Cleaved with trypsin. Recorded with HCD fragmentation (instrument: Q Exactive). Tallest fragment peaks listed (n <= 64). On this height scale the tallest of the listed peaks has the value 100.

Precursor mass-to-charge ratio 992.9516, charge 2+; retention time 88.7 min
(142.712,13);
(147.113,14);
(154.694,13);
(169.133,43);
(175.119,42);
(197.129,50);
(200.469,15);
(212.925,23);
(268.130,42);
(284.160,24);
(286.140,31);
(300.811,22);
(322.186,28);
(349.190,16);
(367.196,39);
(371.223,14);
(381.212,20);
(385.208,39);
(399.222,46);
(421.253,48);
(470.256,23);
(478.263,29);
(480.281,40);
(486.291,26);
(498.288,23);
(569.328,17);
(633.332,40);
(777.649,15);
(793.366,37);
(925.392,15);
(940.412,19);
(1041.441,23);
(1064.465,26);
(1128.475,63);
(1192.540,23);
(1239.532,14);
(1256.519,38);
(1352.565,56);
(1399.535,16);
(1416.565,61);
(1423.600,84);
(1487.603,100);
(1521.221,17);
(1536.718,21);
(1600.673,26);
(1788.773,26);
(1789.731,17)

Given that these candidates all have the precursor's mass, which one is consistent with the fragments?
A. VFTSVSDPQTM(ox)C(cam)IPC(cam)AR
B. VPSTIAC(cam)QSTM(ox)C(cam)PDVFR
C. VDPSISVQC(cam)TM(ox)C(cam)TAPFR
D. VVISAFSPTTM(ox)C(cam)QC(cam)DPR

B, VPSTIAC(cam)QSTM(ox)C(cam)PDVFR. Count of matched b and y ions: 1 for A, 20 for B, 2 for C and 1 for D.

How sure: 0.99
Fragment ions: {"a2": 169.133, "y1": 175.119, "b2": 197.129, "internal PST-H2O": 268.130, "b3": 284.160, "internal PST": 286.140, "y2": 322.186, "b4-H2O": 367.196, "b4": 385.208, "internal PSTI": 399.222, "y3": 421.253, "internal PSTIA": 470.256, "b5-H2O": 480.281, "b5": 498.288, "b6": 569.328, "y5": 633.332, "y6": 793.366, "y7": 940.412, "y8": 1041.441, "y9": 1128.475, "b11": 1192.540, "y10-NH3": 1239.532, "y10": 1256.519, "b12": 1352.565, "y11-NH3": 1399.535, "y11": 1416.565, "y12-CH4SO": 1423.600, "y12": 1487.603, "y13": 1600.673, "y15": 1788.773}